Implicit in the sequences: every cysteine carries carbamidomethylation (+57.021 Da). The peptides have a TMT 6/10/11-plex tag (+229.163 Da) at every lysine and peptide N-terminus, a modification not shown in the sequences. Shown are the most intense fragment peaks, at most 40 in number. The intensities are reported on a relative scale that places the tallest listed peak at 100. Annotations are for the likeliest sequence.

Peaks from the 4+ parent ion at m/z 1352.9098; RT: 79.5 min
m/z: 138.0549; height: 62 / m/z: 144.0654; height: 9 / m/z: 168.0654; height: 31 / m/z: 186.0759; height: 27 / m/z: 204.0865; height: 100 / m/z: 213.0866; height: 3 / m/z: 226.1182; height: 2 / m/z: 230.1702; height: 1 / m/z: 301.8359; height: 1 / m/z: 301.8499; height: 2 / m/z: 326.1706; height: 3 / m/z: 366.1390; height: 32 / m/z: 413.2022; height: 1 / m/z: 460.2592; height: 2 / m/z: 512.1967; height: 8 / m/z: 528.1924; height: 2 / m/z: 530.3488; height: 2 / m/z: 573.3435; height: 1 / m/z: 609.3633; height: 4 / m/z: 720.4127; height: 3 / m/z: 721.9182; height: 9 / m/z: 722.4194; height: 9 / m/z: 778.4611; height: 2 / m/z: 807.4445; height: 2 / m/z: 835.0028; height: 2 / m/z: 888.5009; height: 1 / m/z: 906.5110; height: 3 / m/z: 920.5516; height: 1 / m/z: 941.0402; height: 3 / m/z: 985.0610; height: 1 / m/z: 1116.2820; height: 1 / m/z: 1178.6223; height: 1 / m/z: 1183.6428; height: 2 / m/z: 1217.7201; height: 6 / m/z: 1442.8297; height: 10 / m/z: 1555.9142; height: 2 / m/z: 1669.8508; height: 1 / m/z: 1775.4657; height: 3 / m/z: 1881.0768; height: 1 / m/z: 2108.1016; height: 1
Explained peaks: none made
Proposed peptide: unknown
Observed mass: 5407.610 Da

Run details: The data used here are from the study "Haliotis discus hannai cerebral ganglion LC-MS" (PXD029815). The sample material stems from Haliotis discus hannai. Conditions of this sample: run type: fraction series; material: cerebral ganglion; time of day: 00:00 (group D) and 12:00 (group L) mixed in TMT set. Cleavage enzyme: trypsin. Instrument = LTQ FT; fragmentation = HCD.